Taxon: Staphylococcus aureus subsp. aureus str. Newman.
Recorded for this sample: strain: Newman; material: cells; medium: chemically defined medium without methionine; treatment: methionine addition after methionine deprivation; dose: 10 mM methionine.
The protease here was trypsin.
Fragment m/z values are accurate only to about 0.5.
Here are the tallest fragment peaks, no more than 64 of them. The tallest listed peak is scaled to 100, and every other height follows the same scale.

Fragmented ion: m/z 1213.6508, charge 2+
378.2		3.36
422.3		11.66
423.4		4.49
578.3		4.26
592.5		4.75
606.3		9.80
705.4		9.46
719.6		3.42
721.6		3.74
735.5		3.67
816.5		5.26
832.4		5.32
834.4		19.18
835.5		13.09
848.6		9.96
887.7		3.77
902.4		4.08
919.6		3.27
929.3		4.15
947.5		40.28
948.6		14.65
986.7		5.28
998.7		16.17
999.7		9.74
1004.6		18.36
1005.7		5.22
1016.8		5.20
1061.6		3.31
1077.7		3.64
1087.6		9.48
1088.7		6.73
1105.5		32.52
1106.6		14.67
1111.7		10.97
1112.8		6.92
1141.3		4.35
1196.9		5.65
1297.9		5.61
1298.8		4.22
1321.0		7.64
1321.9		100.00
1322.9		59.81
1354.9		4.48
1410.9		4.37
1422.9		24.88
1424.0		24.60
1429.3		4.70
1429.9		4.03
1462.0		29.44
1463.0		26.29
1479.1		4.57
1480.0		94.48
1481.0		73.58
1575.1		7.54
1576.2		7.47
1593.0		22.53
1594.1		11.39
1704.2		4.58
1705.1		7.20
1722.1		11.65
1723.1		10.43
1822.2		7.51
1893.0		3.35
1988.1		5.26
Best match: DYVDIVEIGTPIIYNEGLPAVK[+8.0142], confident, 99%
PTMs: a heavy SILAC label on K22
Chemical formula: C106[13C]6H176N22[15N]2O35
Bonds covered: 12 of 21
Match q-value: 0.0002
Source protein: 3-hexulose-6-phosphate synthase (SAV0570, Q99W39)
Neutral mass: 2425.287 Da
Order not fixed by the main ion series: D1-V3, D4-I5, P11-I12, Y14-N15, G17-L18, P19-K22
Fragment assignments:
  1321.9 y12
  1480.0 y14
  1481.0 y14 isotope
  1322.9 y12 isotope
  947.5 b8
  1105.5 b10
  1462.0 y14-H2O
  1463.0 y14-H2O isotope
  1422.9 y13
  1424.0 y13 isotope
  1593.0 y15
  834.4 b7
  1004.6 b9
  998.7 y9
  1106.6 b10 isotope
  948.6 b8 isotope
  422.3 y4
  1722.1 y16
  1594.1 y15 isotope
  1111.7 y10
  1723.1 y16 isotope
  606.3 b5
  999.7 y9 isotope
  1087.6 b10-H2O
  705.4 b6
  1575.1 y15-H2O
  1576.2 y15-H2O isotope
  1705.1 y16-NH3
  1112.8 y10 isotope
  1088.7 b10-H2O isotope
  986.7 b9-H2O
  816.5 b7-H2O
  1988.1 b18-NH3
  1005.7 b9 isotope
  592.5 y6
  423.4 y4 isotope
  1410.9 b13-H2O
  578.3 a5
  721.6 y7
  1077.7 a10
  378.2 b3
  919.6 a8